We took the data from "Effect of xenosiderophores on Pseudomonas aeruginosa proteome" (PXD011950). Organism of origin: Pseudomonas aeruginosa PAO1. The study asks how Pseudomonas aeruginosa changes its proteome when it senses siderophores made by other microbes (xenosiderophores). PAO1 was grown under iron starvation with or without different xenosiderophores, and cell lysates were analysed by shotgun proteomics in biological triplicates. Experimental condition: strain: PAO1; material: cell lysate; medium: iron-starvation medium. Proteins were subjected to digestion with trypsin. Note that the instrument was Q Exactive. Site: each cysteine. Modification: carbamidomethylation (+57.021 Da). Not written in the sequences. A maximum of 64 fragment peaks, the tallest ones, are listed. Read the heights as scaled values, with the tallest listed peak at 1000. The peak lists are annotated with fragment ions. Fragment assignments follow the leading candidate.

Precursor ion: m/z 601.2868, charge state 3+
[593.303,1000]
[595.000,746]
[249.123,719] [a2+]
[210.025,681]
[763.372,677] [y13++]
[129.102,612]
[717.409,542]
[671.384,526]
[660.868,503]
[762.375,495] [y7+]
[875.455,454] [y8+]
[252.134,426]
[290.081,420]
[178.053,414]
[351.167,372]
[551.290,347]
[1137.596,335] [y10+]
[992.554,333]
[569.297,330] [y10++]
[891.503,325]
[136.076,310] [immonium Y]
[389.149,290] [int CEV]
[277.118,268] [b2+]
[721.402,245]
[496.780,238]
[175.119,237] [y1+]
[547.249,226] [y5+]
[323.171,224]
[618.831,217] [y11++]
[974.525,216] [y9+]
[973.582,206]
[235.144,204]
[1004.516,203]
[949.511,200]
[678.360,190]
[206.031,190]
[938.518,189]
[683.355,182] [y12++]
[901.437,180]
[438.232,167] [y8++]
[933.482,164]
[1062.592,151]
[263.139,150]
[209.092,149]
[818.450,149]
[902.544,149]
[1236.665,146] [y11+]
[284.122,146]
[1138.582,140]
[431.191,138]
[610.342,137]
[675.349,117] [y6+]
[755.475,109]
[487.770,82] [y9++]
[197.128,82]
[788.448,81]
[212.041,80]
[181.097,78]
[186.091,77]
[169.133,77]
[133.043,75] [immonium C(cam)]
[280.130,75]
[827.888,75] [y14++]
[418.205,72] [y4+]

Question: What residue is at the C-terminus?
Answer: R (arginine).

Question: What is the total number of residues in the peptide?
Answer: It contains 15 residues.

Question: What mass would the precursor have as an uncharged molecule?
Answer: Taking the proton mass 1.00728 off the m/z and then multiplying by 3 gives 1800.839 Da.

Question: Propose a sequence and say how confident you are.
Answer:
  FECEVYVLSKEEGGR, probability 99%

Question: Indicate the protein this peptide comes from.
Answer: Elongation factor Tu (tufA, P09591), residues 308 to 322.